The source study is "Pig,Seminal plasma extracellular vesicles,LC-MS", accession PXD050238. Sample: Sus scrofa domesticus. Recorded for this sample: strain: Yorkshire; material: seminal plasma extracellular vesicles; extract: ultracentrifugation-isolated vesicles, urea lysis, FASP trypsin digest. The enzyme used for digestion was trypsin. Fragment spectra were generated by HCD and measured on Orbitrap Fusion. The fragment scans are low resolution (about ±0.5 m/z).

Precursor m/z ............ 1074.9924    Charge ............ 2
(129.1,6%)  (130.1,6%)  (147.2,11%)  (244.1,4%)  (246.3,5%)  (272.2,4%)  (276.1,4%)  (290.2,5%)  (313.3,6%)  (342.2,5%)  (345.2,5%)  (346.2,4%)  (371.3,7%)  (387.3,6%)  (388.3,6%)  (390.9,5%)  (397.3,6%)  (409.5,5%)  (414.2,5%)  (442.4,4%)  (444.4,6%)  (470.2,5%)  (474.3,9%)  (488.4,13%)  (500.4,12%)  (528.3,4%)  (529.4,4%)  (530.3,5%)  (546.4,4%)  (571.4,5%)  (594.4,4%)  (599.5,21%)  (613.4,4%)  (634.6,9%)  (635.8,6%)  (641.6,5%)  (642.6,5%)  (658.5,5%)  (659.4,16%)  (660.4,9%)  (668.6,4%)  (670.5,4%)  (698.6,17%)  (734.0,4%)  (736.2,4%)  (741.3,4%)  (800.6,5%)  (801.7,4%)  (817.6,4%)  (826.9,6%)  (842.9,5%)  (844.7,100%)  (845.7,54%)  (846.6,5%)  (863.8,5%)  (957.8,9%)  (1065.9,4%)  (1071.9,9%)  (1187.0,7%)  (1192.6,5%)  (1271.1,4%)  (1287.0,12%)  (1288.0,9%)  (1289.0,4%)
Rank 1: EC[Carbamidomethyl]DTNGWTNNIPLC[Carbamidomethyl]EVVK
ID confidence: 99%
Monoisotopic mass: 2147.9616 Da
Bonds covered: 9 of 17
Neutral mass: 2147.970 Da
Order taken from the database: E1-C2, D3-W7, T8-N9, P12-L13, E15-V16
Assignments:
(129.1,6%) [n/a]  (130.1,6%) [n/a]  (147.2,11%) [y1]  (244.1,4%) [n/a]  (246.3,5%) [y2]  (272.2,4%) [b2-H2O]  (276.1,4%) [n/a]  (290.2,5%) [b2]  (313.3,6%) [n/a]  (342.2,5%) [n/a]  (345.2,5%) [n/a]  (346.2,4%) [n/a]  (371.3,7%) [n/a]  (387.3,6%) [b3-H2O]  (388.3,6%) [n/a]  (390.9,5%) [n/a]  (397.3,6%) [n/a]  (409.5,5%) [n/a]  (414.2,5%) [n/a]  (442.4,4%) [n/a]  (444.4,6%) [n/a]  (470.2,5%) [n/a]  (474.3,9%) [y4]  (488.4,13%) [b4-H2O]  (500.4,12%) [n/a]  (528.3,4%) [n/a]  (529.4,4%) [n/a]  (530.3,5%) [n/a]  (546.4,4%) [n/a]  (571.4,5%) [n/a]  (594.4,4%) [n/a]  (599.5,21%) [n/a]  (613.4,4%) [n/a]  (634.6,9%) [y5]  (635.8,6%) [n/a]  (641.6,5%) [n/a]  (642.6,5%) [n/a]  (658.5,5%) [n/a]  (659.4,16%) [b6-H2O]  (660.4,9%) [n/a]  (668.6,4%) [n/a]  (670.5,4%) [n/a]  (698.6,17%) [n/a]  (734.0,4%) [n/a]  (736.2,4%) [n/a]  (741.3,4%) [n/a]  (800.6,5%) [n/a]  (801.7,4%) [n/a]  (817.6,4%) [n/a]  (826.9,6%) [n/a]  (842.9,5%) [n/a]  (844.7,100%) [y7]  (845.7,54%) [y7 13C]  (846.6,5%) [n/a]  (863.8,5%) [n/a]  (957.8,9%) [y8]  (1065.9,4%) [n/a]  (1071.9,9%) [y9]  (1187.0,7%) [n/a]  (1192.6,5%) [b10]  (1271.1,4%) [n/a]  (1287.0,12%) [y11]  (1288.0,9%) [y11 13C]  (1289.0,4%) [n/a]